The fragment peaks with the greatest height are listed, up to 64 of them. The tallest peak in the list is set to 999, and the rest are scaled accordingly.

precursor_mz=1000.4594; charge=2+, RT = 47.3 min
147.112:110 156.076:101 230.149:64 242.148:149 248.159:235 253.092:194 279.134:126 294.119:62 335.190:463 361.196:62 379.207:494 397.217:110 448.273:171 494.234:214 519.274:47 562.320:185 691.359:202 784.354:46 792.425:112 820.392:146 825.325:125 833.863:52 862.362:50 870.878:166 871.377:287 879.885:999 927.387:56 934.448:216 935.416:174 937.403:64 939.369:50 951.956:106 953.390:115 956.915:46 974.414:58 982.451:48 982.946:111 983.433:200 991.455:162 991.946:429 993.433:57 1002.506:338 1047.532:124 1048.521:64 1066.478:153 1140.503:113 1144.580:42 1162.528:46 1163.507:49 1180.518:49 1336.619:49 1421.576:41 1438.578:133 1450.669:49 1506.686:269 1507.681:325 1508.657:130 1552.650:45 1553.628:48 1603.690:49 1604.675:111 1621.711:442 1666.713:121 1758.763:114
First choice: IQHN[+0.9840]GNC[+57.0215]QLNEENLSTK (prob. 0.99)
Modifications: deamidation on N4 and carbamidomethylation on C7
Molecular formula: C80H130N26O32S
Calculated monoisotopic mass: 1998.9065 Da
Error: -1.1 ppm
Matched intensity: 74%
Bond coverage: 13 of 16
Measured neutral mass: 1998.904 Da
Annotated peaks:
147.112 110 y1+
156.076 101 ?
230.149 64 y2-H2O+
242.148 149 b2+
248.159 235 y2+
253.092 194 HN[+0.9840] internal
279.134 126 ?
294.119 62 ?
335.190 463 y3+
361.196 62 b3-H2O+
379.207 494 b3+
397.217 110 ?
448.273 171 y4+
494.234 214 b4+
519.274 47 ?
562.320 185 y5+
691.359 202 y6+
784.354 46 ?
792.425 112 ?
820.392 146 y7+
825.325 125 b7+
833.863 52 ?
862.362 50 ?
870.878 166 y15-H2O++
871.377 287 y15-NH3++
879.885 999 y15++
927.387 56 ?
934.448 216 y8+
935.416 174 y16-NH3++
937.403 64 ?
939.369 50 ?
951.956 106 ?
953.390 115 b8+
956.915 46 ?
974.414 58 ?
982.451 48 ?
982.946 111 ?
983.433 200 ?
991.455 162 p-H2O++
991.946 429 p-NH3++
993.433 57 ?
1002.506 338 ?
1047.532 124 y9+
1048.521 64 ?
1066.478 153 b9+
1140.503 113 ?
1144.580 42 ?
1162.528 46 ?
1163.507 49 b10-NH3+
1180.518 49 b10+
1336.619 49 ?
1421.576 41 b12-NH3+
1438.578 133 b12+
1450.669 49 ?
1506.686 269 y13+
1507.681 325 y13+ M+1
1508.657 130 ?
1552.650 45 b13+
1553.628 48 ?
1603.690 49 y14-H2O+
1604.675 111 y14-NH3+
1621.711 442 y14+
1666.713 121 ?
1758.763 114 y15+

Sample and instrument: Derived from Homo sapiens. Experimental condition: strain: K562; treatment: none (nuclear proteome); extract: nuclear extract, FASP digest; method: label-free, SAX fractionation; fraction: SAX pH 8. Protease used: trypsin. The technique used to fragment the peptides was HCD.